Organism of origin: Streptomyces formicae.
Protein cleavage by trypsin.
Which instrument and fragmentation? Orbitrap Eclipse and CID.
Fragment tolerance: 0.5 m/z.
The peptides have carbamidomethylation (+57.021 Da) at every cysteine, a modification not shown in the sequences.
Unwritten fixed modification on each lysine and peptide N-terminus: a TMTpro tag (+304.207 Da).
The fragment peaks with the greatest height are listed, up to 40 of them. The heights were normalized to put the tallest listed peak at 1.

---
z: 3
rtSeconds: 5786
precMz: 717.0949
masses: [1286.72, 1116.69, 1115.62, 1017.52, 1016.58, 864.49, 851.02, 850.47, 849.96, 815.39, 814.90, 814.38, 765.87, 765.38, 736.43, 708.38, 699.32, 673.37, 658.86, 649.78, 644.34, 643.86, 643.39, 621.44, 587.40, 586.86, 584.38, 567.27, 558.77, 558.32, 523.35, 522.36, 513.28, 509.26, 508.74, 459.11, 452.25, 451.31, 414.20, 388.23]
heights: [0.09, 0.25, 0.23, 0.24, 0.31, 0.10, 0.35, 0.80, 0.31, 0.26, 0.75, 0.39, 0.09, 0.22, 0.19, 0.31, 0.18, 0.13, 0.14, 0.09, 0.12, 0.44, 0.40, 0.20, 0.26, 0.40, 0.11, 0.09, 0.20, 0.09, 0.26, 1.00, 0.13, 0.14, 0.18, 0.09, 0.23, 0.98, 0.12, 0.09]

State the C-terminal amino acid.
Lysine, K.

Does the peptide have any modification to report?
The answer is no.

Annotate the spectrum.
451.31 is y1 +K | 522.36 is y2 +A | 621.44 is y3 +V | 736.43 is y4 +D | 864.49 is y5 +Q | 567.27 is y8^2 +VGL | 1016.58 is b7 | 1115.62 is b8 +V | 586.86 is b9^2 +G | 643.86 is b10^2 +L | 765.38 is b12^2 +QD | 814.90 is b13^2 +V | 850.47 is b14^2 +A | 1116.69 is y8-17 | 508.74 is b7^2 or y7-18^2 | 558.32 is b8^2 or y8-18^2 | 452.25 is y1 isotope | 523.35 is y2 isotope | 1017.52 is b7 isotope

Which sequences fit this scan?
VDEVLGVVGLQDVAK
Probability correct: 0.99

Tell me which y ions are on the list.
y1, y2, y3, y4, y5 and y8.